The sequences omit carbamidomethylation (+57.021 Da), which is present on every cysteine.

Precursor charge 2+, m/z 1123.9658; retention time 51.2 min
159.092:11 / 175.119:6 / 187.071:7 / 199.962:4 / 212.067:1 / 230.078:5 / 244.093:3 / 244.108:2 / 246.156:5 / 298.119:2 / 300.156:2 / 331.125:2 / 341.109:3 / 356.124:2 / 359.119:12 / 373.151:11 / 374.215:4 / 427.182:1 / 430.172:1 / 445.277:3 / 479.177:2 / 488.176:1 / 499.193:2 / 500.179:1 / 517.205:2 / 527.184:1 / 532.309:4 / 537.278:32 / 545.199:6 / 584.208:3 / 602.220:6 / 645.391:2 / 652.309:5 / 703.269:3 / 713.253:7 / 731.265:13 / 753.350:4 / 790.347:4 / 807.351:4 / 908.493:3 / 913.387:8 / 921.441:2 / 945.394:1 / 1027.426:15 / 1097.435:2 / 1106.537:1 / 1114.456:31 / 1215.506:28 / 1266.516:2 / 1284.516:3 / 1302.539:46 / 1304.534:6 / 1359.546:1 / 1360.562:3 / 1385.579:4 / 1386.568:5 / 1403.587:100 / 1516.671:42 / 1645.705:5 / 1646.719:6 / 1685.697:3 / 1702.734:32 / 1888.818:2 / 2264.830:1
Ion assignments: y(1) 175.12, y(2) 246.16, y(3) 374.22, y(4) 537.28, y(5) 652.31, y(6) 753.35, y(7) 913.39, y(8) 1027.43, y(9) 1114.46, y(10) 1215.51, y(11) 1302.54, y(12) 1403.59, y(13) 1516.67, y(14) 1645.71, y(15) 1702.73, y(16) 1888.82, b(3) 230.08, b(4) 359.12, b(5) 545.20, b(6) 602.22, b(7) 731.27, b(9) 945.39, y(9)-NH3 1097.44, y(11)-H2O 1284.52, y(12)-H2O 1385.58, y(12)-NH3 1386.57, y(15)-NH3 1685.70, b(3)-H2O 212.07, b(4)-H2O 341.11, b(5)-H2O 527.18, b(6)-H2O 584.21, b(7)-H2O 713.25, a(4) 331.13, a(5) 517.21, a(7) 703.27, internal GE 187.07, internal GGE 244.09, internal WG 244.11, internal GEI 300.16, internal GEW 373.15, internal GGEW 430.17, Imm-W 159.09, y(14) isotope 1646.72
Possible sequences:
1. N[+0.9840]GGEWGEITSTSNCTDYQAR (very high, 99%)
Molecular formula: C91H135N27O38S | Theoretical neutral mass: 2245.9182 Da | Explained intensity: 90% | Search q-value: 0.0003 | Protein: Serine--tRNA ligase (serS, A0A0B7GRK3) | Position in protein: 347-366

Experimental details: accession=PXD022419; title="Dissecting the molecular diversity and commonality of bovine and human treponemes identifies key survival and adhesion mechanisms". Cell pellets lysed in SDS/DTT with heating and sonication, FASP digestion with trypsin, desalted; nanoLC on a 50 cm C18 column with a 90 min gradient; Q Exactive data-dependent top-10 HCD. Sample conditions: organism: Treponema phagedenis; material: cell pellet. Peptides were generated by digestion with trypsin. Instrument for these spectra: Q Exactive.